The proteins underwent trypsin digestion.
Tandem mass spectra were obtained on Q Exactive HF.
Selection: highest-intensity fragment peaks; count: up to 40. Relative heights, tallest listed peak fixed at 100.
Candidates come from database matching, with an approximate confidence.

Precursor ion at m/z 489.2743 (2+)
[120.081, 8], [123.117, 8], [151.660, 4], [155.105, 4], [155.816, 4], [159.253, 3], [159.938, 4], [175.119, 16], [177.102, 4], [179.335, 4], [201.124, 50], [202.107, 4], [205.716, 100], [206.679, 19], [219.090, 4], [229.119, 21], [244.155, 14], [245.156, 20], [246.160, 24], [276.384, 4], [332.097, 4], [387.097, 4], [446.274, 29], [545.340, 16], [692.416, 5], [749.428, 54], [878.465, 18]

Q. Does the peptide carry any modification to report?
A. No, nothing to report.

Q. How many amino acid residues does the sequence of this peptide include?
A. Length: 9 residues.

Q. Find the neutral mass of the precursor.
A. The calculation (m/z − 1.00728) × 2 returns 976.534 Da.

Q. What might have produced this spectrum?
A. {"VEGFVASLR": 0.99}

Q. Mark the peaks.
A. F immonium at 120.08, y1 at 175.12, a2 at 201.12, b2 at 229.12, y4 at 446.27, y5 at 545.34, y6 at 692.42, y7 at 749.43, y8 at 878.47

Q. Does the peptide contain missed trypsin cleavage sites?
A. No, none.

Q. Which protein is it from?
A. Uncharacterized protein (PFDSM3638_04655, A0A5C0XQ11), residues 3 to 11.